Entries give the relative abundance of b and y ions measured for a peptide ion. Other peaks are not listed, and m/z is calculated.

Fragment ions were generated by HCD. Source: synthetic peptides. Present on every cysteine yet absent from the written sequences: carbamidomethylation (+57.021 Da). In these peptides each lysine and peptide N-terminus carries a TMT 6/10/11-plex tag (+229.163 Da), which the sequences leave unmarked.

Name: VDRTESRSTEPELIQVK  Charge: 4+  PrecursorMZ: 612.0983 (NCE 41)
238.176: 10 y2++
300.687: 50 b3++
329.239: 30 b1+
358.535: 40 b7+++
376.276: 999 y1+
387.546: 10 b8+++
415.732: 30 b5++
421.228: 30 b9+++
444.266: 170 b2+
464.242: 200 b10+++
475.344: 689 y2+
496.593: 160 b11+++
537.299: 30 b7++
539.607: 689 b12+++
577.302: 180 b13+++
603.403: 509 y3+
614.997: 20 b14+++
657.683: 20 b15+++
695.860: 180 b10++
716.487: 150 y4+
744.386: 50 b11++
808.908: 779 b12++
829.571: 30 y5+
830.457: 60 b5+
865.450: 170 b13++
921.992: 40 b14++
923.510: 20 y14++

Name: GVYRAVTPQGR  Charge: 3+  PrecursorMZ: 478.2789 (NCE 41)
175.119: 539 y1+
229.130: 180 y4++
232.140: 200 y2+
287.192: 160 b1+
353.216: 290 b4++
386.260: 849 b2+
388.734: 210 b5++
438.269: 270 b6++
457.252: 999 y4+
488.793: 549 b7++
549.323: 360 b3+
558.299: 549 y5+
601.348: 160 b9++
657.368: 420 y6+
728.405: 789 y7+

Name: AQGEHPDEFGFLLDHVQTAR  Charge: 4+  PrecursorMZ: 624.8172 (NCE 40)
175.119: 250 y1+
246.156: 60 y2+
301.207: 110 b1+
347.204: 100 y3+
356.198: 150 y6++
376.698: 230 b5++
413.712: 40 y7++
425.224: 20 b6++
429.266: 170 b2+
470.254: 30 y8++
475.262: 480 y4+
482.738: 390 b7++
486.287: 210 b3+
526.796: 50 y9++
547.259: 320 b8++
574.331: 480 y5+
600.330: 30 y10++
615.330: 999 b4+
620.793: 120 b9++
628.841: 40 y11++
649.304: 639 b10++
702.375: 30 y12++
711.390: 519 y6+
722.838: 180 b11++
752.389: 519 b5+
779.380: 50 b12++
826.417: 330 y7+
872.936: 20 y15++
893.436: 40 b14++
939.501: 260 y8+
964.469: 20 b7+
1052.585: 120 y9+
1199.653: 40 y10+
1256.675: 70 y11+
1297.601: 20 b10+
1403.743: 20 y12+

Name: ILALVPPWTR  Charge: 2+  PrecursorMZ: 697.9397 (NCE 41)
175.119: 430 y1+
276.167: 80 y2+
343.254: 729 b1+
456.338: 480 b2+
462.246: 20 y3+
527.375: 939 b3+
559.299: 110 y4+
640.460: 999 b4+
656.352: 799 y5+
739.528: 539 b5+
755.420: 160 y6+
868.504: 150 y7+
939.541: 290 y8+
1052.625: 450 y9+

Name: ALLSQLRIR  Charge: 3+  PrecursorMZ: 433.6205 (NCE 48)
175.119: 430 y1+
279.198: 20 y4++
288.203: 150 y2+
301.207: 999 b1+
386.743: 20 y6++
414.291: 679 b2+
443.285: 30 y7++
444.304: 10 y3+
499.827: 20 y8++
527.375: 140 b3+
614.407: 40 b4+
742.466: 10 b5+
772.479: 30 y6+
885.563: 10 y7+

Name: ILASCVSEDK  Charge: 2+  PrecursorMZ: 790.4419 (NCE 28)
343.254: 729 b1+
376.276: 999 y1+
456.338: 569 b2+
491.303: 230 y2+
527.375: 430 b3+
614.407: 160 b4+
620.345: 100 y3+
707.377: 330 y4+
774.438: 190 b5+
806.446: 140 y5+
873.507: 240 b6+
960.539: 90 b7+
966.476: 130 y6+
1053.508: 360 y7+
1089.581: 100 b8+
1124.546: 390 y8+
1204.608: 599 b9+
1237.630: 480 y9+

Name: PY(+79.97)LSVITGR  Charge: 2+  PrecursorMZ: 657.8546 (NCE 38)
175.119: 999 y1+
232.140: 450 y2+
333.188: 819 y3+
446.272: 549 y4+
545.341: 160 y5+
570.253: 300 b2+
632.373: 360 y6+
683.337: 310 b3+
745.457: 250 y7+
770.369: 460 b4+
869.437: 639 b5+
982.521: 450 b6+
988.486: 100 y8+

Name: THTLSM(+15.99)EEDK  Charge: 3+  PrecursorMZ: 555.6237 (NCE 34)
234.642: 160 b2++
246.155: 30 y2++
285.166: 739 b3++
331.218: 130 b1+
341.708: 200 b4++
376.276: 869 y1+
385.224: 340 b5++
448.715: 80 y5++
458.742: 160 b6++
468.277: 559 b2+
491.303: 999 y2+
492.231: 40 y6++
523.263: 160 b7++
569.324: 689 b3+
587.784: 70 b8++
620.345: 819 y3+
682.409: 410 b4+
749.388: 699 y4+
769.441: 180 b5+
896.423: 70 y5+
916.476: 20 b6+
983.455: 130 y6+

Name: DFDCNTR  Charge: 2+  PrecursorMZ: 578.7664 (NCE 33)
175.119: 285 y1+
345.197: 285 b1+
550.240: 999 y4+
607.292: 999 b3+
812.336: 285 y6+
881.366: 143 b5+

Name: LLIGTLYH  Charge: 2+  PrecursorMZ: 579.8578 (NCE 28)
156.077: 999 y1+
319.140: 140 y2+
343.254: 30 b1+
432.224: 10 y3+
456.338: 50 b2+
569.422: 70 b3+
590.293: 20 y5+
626.444: 40 b4+
727.492: 190 b5+
840.576: 380 b6+
1003.639: 440 b7+

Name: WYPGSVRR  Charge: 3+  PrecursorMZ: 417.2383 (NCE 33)
175.119: 719 y1+
215.648: 70 y3++
259.164: 50 y4++
331.220: 50 y2+
336.201: 549 y6++
416.250: 679 b1+
417.733: 490 y7++
517.320: 80 y4+
538.298: 300 b7++
574.342: 160 y5+
579.313: 999 b2+
671.395: 320 y6+
733.387: 90 b4+
820.419: 70 b5+
834.458: 120 y7+